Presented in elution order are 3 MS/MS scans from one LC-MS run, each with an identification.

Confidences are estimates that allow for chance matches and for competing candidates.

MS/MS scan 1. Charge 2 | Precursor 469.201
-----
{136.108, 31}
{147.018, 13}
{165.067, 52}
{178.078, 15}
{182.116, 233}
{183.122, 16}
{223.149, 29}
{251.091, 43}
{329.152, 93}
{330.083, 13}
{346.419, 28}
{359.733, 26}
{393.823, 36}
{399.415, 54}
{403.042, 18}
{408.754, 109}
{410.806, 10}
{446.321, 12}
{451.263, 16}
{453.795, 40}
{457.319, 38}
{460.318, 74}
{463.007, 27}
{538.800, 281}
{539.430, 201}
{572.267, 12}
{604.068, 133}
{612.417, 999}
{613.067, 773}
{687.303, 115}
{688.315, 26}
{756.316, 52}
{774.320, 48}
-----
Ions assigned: 329.152 is y2+; 572.267 is y4+; 687.303 is y5+; 774.320 is y6+; 756.316 is b6+; 688.315 is y5+ M+1
ID: YSDDKFY
Match probability: 0.90
Mods: none | Backbone bonds with an ion: 5 of 6 | Source protein: Lysosomal protective protein (CTSA, P10619)

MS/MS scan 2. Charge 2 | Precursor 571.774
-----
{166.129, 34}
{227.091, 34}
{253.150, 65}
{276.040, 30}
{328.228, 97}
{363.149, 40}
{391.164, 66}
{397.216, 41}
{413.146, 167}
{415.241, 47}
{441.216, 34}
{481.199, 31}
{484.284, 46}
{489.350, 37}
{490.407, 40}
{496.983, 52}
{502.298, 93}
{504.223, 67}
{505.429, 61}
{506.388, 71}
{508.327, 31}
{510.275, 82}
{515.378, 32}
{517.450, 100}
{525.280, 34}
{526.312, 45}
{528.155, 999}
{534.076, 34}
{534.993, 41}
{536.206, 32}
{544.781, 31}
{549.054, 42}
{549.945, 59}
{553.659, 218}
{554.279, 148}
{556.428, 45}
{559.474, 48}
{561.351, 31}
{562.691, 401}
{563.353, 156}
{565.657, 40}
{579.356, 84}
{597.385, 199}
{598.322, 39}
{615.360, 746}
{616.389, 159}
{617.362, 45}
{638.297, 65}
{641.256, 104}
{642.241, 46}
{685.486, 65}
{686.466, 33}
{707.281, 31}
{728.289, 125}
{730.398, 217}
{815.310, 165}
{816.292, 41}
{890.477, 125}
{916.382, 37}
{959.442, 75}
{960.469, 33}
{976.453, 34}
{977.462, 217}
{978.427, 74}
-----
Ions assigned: 413.146 is y3+; 528.155 is y4+; 641.256 is y5+; 728.289 is y6+; 815.310 is y7+; 916.382 is y8+; 328.228 is b3+; 415.241 is b4+; 502.298 is b5+; 615.360 is b6+; 730.398 is b7+; 977.462 is b9+; 484.284 is b5-H2O+; 959.442 is b9-H2O+; 960.469 is b9-NH3+
ID: LLTSSLN[+0.9840]C[+57.0215]SF
Match probability: 0.99
Mods: deamidation on N7 and carbamidomethylation on C8 | Backbone bonds with an ion: 7 of 9 | Source protein: Glutathione hydrolase 6 (GGT6, Q6P531)

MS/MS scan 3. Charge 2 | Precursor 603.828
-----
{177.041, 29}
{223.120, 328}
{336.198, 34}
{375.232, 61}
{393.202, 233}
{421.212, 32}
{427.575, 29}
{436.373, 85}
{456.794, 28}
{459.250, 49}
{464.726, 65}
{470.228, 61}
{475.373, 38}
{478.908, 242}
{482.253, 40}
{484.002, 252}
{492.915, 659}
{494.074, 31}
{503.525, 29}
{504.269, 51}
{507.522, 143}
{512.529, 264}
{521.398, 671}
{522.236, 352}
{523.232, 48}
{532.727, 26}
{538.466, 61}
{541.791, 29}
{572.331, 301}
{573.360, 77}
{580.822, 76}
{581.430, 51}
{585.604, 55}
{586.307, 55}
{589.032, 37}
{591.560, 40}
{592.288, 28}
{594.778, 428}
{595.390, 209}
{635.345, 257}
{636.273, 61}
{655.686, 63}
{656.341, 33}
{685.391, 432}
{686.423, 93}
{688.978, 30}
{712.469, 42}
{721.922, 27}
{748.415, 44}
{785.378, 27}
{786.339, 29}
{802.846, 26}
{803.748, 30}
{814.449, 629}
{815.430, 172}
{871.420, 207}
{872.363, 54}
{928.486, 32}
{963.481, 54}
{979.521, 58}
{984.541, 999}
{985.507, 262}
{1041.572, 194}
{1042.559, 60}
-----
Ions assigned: 336.198 is y3+; 393.202 is y4+; 522.236 is y5+; 635.345 is y6+; 748.415 is y7+; 963.481 is y9+; 572.331 is b5+; 685.391 is b6+; 814.449 is b7+; 984.541 is b9+; 1041.572 is b10+; 523.232 is y5+ M+1; 1042.559 is b10+ M+1
ID: SRSQILEGLGF
Match probability: 0.99
Mods: none | Backbone bonds with an ion: 8 of 10 | Source protein: Kallistatin (SERPINA4, P29622)

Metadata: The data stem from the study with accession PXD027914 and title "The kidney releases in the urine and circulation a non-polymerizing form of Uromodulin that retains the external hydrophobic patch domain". Sample species: Homo sapiens. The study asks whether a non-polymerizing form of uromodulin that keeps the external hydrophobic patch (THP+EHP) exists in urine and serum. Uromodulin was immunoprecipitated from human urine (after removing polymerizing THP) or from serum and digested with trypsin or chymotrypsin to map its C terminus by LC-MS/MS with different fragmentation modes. Experimental condition: method: Orbitrap Fusion Lumos, chymotrypsin digest, CID. Digested with chymotrypsin. For these spectra the fragmentation method was CID.